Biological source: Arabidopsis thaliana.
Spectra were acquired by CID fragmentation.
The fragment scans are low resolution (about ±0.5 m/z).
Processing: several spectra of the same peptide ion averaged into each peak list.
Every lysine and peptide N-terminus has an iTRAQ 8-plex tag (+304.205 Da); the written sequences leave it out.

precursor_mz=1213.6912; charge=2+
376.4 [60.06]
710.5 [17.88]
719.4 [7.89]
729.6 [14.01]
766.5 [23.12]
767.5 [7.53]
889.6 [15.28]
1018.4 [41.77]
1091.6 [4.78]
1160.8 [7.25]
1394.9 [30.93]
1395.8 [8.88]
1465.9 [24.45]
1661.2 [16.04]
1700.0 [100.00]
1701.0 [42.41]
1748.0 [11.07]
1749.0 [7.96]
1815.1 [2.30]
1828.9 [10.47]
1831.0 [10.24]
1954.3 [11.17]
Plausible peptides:
* APPASPPTAAVEAPVSVEK	low
Peak annotations:
- b1, 376.4
- b5-H2O, 710.5
- y4, 766.5
- y4 13C, 767.5
- b15, 1661.2
- b16, 1748.0
- b16 13C, 1749.0
- b17-H2O, 1828.9
- y17, 1954.3